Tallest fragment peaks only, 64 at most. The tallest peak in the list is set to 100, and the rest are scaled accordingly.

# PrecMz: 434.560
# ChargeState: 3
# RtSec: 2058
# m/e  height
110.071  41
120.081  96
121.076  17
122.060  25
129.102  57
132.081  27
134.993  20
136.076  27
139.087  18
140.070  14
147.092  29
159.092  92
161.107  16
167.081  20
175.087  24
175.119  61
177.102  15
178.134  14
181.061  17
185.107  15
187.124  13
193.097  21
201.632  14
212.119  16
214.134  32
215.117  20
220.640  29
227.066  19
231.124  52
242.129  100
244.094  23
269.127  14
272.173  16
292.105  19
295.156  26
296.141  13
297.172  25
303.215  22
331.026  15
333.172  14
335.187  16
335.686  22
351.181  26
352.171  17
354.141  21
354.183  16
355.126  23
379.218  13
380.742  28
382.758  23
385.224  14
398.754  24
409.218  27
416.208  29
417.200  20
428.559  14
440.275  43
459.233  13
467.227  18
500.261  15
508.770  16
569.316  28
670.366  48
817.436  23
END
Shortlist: {"QDQLFTEHKR": "99%"}
Modified residues: none | Chemical formula: C56H88N18O18 | Share of listed intensity explained: 33% | Backbone bonds with an ion: 7 of 9 | From protein: GATOR2 complex protein WDR24 (WDR24, Q96S15) | Protein positions: 112-121 | Residues whose order the peaks leave open: Q1-D2, Q3-L4
Matched peaks:
F immonium	120.08
y1	175.12
y5	670.37
y3	440.28
H immonium	110.07
y3++	220.64
y4	569.32
y6++	409.22
b2	244.09
y6	817.44
b3-NH3	355.13
y2	303.22
y5++	335.69
b3-H2O	354.14
b2-NH3	227.07
b4-H2O	467.23
prec-H2O+++	428.56

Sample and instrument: The origin of the sample is Homo sapiens. The enzyme used for digestion was trypsin. MS2 spectra: HCD, acquired on Orbitrap Fusion Lumos.